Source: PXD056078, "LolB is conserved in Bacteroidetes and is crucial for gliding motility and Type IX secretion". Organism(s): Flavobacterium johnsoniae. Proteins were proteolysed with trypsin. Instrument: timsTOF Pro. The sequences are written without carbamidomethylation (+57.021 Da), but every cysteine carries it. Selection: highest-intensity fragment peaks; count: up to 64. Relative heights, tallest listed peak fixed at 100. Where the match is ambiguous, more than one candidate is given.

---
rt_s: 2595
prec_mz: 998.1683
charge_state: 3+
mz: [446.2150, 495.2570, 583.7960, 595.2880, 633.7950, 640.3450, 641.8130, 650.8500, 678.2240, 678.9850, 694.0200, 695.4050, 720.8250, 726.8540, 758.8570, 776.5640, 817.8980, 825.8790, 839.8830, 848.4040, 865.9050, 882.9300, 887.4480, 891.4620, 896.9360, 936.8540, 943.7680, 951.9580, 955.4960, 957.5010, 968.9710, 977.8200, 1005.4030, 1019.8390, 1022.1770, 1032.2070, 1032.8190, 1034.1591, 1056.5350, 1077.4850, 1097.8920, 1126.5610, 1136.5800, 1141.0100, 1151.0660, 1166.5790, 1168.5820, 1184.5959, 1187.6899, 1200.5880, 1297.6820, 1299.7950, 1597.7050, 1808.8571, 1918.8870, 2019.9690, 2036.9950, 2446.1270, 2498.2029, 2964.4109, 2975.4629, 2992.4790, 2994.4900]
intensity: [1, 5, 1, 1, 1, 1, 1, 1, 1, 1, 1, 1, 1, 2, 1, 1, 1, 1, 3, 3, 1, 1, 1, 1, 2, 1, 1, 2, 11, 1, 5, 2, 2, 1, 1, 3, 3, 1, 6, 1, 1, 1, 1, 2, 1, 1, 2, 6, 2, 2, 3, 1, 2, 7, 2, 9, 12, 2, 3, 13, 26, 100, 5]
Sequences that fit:
#1 QKLDFGGAYNSTAENVLQTPYTVANYK [60%]
#2 something unlisted [40%]
Precursor neutral mass: 2991.483 Da
Explained peaks:
mz,ion
495.2570,y4
583.7960,y10-18^2
640.3450,y11-18^2
641.8130,b12^2
839.8830,b16-17^2
848.4040,b16^2
955.4960,y8
968.9710,b18^2
1056.5350,y9
1077.4850,b10-17
1166.5790,y10-18
1184.5959,y10
1297.6820,y11
1808.8571,b17
2019.9690,b19-18
2498.2029,b23
2992.4790,p